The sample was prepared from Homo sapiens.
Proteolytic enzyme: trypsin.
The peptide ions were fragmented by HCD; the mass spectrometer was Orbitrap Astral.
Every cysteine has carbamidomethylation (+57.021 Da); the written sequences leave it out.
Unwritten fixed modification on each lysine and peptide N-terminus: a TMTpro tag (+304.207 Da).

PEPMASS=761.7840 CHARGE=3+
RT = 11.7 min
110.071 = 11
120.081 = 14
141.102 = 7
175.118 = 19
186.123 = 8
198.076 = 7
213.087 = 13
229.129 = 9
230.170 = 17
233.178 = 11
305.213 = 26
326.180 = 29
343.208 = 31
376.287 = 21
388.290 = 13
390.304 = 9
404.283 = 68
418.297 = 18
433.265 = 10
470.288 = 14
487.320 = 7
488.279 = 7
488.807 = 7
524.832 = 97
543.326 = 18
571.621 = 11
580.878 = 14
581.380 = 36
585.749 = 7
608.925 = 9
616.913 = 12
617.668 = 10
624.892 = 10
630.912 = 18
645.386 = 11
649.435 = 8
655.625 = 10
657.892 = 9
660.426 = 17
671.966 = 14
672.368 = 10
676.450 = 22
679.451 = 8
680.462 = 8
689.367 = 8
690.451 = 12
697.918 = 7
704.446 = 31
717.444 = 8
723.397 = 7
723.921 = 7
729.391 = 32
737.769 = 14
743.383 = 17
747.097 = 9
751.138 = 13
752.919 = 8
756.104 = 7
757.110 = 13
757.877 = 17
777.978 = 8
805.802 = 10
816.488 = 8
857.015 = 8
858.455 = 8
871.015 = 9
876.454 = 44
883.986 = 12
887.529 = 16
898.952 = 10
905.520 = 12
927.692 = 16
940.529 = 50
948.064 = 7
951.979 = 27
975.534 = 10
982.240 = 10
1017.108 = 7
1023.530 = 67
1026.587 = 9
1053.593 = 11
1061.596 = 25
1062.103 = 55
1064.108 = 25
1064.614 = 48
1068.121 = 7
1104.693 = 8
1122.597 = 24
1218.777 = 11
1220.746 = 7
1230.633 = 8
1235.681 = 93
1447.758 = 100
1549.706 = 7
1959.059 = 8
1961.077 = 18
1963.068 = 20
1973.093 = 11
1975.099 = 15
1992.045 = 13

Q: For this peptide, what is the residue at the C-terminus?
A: Arginine (R).

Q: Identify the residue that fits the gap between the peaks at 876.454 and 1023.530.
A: For a gap of 147.076, the match is phenylalanine (F), with residue mass 147.068.

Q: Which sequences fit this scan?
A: VKPDIVFFGESLPAR [0.99]

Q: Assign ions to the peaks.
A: 120.081 [imm(F)]; 175.118 [y1]; 213.087 [internal PD]; 229.129 [y2-NH3]; 305.213 [intact tag]; 326.180 [y3-NH3]; 343.208 [y3]; 376.287 [a1]; 404.283 [b1]; 524.832 [b4^2]; 543.326 [y5]; 581.380 [b5^2]; 630.912 [b6^2]; 645.386 [internal KPD]; 672.368 [y6]; 704.446 [b7^2]; 729.391 [y7]; 756.104 [precursor-NH3^3]; 777.978 [b8^2]; 858.455 [y8-H2O]; 871.015 [b10^2]; 876.454 [y8]; 905.520 [b11-H2O^2]; 940.529 [y14^2]; 1023.530 [y9]; 1122.597 [y10]; 1235.681 [y11]; 1447.758 [y13]